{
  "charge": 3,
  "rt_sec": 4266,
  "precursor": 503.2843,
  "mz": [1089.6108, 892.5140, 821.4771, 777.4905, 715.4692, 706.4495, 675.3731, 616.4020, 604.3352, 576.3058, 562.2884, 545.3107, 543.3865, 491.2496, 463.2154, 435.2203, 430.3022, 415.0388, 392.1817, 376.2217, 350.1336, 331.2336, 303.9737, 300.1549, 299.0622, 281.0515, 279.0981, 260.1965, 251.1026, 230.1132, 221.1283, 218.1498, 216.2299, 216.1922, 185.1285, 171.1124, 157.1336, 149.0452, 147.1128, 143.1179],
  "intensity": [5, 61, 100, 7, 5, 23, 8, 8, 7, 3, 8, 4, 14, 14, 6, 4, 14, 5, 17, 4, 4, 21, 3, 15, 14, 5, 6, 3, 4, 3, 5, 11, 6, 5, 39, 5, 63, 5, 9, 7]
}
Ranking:
#1 VAFTGSTEVGK(cm)LIK (prob. 35%)
Neutral mass: 1506.831 Da
Identified fragments: 147.1128 is y1, 260.1965 is y2, 616.4020 is y5, 715.4692 is y6, 1089.6108 is y10, 545.3107 is y10^2, 171.1124 is b2, 143.1179 is a2

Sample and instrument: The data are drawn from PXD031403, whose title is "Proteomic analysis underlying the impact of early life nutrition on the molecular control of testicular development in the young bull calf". Species of origin: Bos taurus. The sample: material: testes parenchyma. Cleaved with trypsin. Fragment spectra were generated by HCD and measured on Q Exactive.